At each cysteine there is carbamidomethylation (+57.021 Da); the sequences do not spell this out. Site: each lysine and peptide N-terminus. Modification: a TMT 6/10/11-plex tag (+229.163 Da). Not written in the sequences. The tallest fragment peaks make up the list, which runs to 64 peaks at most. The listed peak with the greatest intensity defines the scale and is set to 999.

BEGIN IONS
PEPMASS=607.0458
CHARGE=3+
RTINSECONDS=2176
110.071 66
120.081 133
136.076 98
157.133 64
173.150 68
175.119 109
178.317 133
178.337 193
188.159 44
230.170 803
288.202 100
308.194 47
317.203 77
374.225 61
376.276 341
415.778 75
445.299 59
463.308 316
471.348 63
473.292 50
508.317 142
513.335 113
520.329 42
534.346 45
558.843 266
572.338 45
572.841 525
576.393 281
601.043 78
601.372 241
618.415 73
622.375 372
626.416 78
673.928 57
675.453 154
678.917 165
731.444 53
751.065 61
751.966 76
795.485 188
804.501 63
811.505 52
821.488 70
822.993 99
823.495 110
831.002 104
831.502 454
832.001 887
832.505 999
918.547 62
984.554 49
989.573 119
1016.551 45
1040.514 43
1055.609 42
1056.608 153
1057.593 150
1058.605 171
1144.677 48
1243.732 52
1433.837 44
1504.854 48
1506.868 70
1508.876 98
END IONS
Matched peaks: 376.28 -> y1; 463.31 -> y2; 576.39 -> y3; 675.45 -> y4; 804.50 -> y5; 918.55 -> y6; 989.57 -> y7; 673.93 -> y8²⁺; 751.97 -> y10²⁺; 317.20 -> b1; 374.23 -> b2; 473.29 -> b3; 415.78 -> b4²⁺; 508.32 -> b6²⁺; 1144.68 -> b7; 572.84 -> b7²⁺; 1243.73 -> b8; 622.38 -> b8²⁺; 678.92 -> b9²⁺; 445.30 -> a3; 601.04 -> precursor-H2O³⁺; 601.37 -> precursor-NH3³⁺; 230.17 -> intact tag
Peptide call: SGVKANEVISK (prob. 0.99)
PTMs: only the fixed ones
Molecular formula: C72[13C]12H146N17[15N]3O23
Theoretical neutral mass: 1818.1183 Da
Error: -1.5 ppm
Explained intensity: 42%
Bond coverage: 10 of 10
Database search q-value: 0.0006
From protein: T-complex protein 1 subunit theta (CCT8, P50990)
Protein positions: 456-466
Species: Homo sapiens
Specificity: one end was not made by the enzyme

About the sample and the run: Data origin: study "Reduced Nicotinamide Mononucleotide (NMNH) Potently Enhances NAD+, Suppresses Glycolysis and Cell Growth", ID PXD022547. The material is from Homo sapiens. Sample conditions: material: cultured cells. Peptides were produced with trypsin as the protease. Instrument: Orbitrap Fusion Lumos; fragmentation: HCD.